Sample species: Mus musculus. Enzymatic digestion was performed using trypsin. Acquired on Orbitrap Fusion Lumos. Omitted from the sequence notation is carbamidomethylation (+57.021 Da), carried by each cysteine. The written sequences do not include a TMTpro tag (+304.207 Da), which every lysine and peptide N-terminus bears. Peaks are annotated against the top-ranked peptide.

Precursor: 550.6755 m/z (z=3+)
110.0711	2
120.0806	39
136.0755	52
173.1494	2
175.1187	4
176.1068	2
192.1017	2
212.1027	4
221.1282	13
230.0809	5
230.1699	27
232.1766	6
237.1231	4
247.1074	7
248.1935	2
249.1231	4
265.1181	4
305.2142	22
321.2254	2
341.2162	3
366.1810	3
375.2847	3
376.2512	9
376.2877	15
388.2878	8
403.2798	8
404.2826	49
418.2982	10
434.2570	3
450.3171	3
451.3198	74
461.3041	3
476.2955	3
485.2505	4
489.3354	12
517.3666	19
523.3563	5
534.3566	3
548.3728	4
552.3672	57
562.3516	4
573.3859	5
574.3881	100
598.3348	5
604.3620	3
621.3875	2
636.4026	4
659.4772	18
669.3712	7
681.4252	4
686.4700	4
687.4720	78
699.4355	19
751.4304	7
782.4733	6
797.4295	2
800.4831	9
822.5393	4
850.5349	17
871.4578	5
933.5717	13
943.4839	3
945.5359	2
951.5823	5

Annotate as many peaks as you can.
120.08,imm. F
136.08,imm. Y
221.13,internal TF-CO
237.12,internal YT-CO
247.11,internal YT-H2O
249.12,internal TF
265.12,internal YT
305.21,cleaved tag
341.22,y3-H2O++
376.29,a1
404.28,b1
451.32,y1
517.37,b2
534.36,y2-H2O
552.37,y2
574.39,b3
659.48,a4
681.43,y3-H2O
687.47,b4
699.44,y3
782.47,y4-H2O
800.48,y4
822.54,a5
850.53,b5
933.57,b6-H2O
945.54,y5-H2O
951.58,b6

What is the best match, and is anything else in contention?
VLGIYTFTK, probability 0.99

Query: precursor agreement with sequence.
Referenced to the computed m/z of 550.6756, the error is -0.2 ppm.

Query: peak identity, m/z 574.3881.
The peak at m/z 574.3881 belongs to b3, i.e. the first 3 residues (VLG), charge 1+.